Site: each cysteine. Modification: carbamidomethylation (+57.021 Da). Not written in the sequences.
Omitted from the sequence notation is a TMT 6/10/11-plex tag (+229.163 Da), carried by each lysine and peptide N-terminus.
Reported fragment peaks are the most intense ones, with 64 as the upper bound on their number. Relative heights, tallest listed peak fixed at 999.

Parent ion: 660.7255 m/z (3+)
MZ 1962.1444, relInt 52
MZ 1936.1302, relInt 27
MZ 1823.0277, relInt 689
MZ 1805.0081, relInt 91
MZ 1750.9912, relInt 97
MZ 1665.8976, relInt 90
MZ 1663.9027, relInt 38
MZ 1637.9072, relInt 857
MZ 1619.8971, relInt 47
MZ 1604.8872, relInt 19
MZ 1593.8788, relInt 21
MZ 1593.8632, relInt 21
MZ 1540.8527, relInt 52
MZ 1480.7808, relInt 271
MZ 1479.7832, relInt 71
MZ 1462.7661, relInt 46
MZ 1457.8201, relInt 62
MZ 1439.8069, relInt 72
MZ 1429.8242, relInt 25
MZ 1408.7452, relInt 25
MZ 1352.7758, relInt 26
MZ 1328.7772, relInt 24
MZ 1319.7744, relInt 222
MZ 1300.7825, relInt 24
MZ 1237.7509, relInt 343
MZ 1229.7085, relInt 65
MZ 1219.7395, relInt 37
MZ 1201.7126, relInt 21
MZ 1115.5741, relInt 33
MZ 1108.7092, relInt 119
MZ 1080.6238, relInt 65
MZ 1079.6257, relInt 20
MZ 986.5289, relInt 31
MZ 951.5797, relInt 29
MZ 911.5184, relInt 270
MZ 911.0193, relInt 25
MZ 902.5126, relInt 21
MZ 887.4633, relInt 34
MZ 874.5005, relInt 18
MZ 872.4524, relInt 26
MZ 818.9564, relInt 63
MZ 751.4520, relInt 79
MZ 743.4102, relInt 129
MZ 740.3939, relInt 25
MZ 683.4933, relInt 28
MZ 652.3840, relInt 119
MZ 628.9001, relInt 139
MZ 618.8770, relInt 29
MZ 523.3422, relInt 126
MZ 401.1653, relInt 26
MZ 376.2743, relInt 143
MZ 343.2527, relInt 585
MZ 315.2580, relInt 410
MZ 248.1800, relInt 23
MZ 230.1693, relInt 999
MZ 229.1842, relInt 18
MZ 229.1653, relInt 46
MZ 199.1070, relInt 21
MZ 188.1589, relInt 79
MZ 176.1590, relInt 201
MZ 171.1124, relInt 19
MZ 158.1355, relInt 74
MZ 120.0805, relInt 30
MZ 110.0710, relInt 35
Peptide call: LPTSDEKVEFK
Probability: 0.99
Modified residues: only the fixed ones; Chemical formula: C82[13C]12H153N16[15N]3O26; From protein: Uncharacterized protein (NEMVEDRAFT_v1g243872, A7SA07); Taxon: Nematostella vectensis; Observed mass: 1979.155 Da; Order not shown by the fragments: none
Peak annotations:
y1	376.2743
y2	523.3422
y3	652.3840
y4	751.4520
y5	1108.7092
y6	1237.7509
y7	1352.7758
y8	1439.8069
y9	1540.8527
y10	1637.9072
b1	343.2527
b5	743.4102
b6	872.4524
b7	1229.7085
b8	1328.7772
b9	1457.8201
b10	1604.8872
y6-H2O	1219.7395
y10-H2O	1619.8971
a1	315.2580
a7	1201.7126
a8	1300.7825
a9	1429.8242
internal PT-CO	171.1124
internal PT	199.1070
internal PTSD	401.1653
internal PTSDEK	887.4633
imm F	120.0805
tag ion	230.1693

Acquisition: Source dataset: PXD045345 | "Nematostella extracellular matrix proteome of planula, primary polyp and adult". Taxonomy: Nematostella vectensis. The sample: material: decellularized mesoglea (extracellular matrix). Cleavage enzyme: trypsin. The instrument used was Q Exactive.